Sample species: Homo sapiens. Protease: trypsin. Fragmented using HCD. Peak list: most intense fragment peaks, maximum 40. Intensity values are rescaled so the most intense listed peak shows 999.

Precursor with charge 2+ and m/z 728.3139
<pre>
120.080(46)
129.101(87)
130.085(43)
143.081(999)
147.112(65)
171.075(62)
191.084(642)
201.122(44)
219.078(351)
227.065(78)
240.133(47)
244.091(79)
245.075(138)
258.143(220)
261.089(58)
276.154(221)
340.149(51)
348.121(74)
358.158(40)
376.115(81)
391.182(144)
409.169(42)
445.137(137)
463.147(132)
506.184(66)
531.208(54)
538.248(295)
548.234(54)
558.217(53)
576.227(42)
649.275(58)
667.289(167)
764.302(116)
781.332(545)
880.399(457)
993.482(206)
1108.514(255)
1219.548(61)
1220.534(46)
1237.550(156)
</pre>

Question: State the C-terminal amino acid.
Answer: The residue is lysine (K).

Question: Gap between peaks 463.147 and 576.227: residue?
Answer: Subtraction gives 113.080, which matches the residue mass of leucine or isoleucine (L/I) (113.084).

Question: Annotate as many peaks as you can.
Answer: {"y1": 147.11, "y2": 276.15, "y3": 391.18, "y4": 538.25, "y5": 667.29, "y6": 781.33, "y7": 880.40, "y8": 993.48, "y9": 1108.51, "y10": 1237.55, "b2": 219.08, "b3": 348.12, "b4": 463.15, "b5": 576.23, "y1-H2O": 129.10, "y1-NH3": 130.09, "y2-H2O": 258.14, "y5-H2O": 649.28, "y6-NH3": 764.30, "y10-H2O": 1219.55, "y10-NH3": 1220.53, "b4-H2O": 445.14, "b5-H2O": 558.22, "a2": 191.08, "a5": 548.23, "internal-ED-H2O": 227.07, "internal-NE": 244.09, "internal-ED": 245.08, "internal-ME": 261.09, "internal-EDL-H2O": 340.15, "internal-EDL": 358.16, "internal-MED": 376.12, "internal-NEFD": 506.18, "imm. F": 120.08}

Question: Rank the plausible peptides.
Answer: SMEDLVNEFDEK
Confidence: confident, 99%

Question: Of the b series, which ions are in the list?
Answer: b2, b3, b4 and b5.

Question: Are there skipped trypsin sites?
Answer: The peptide contains none.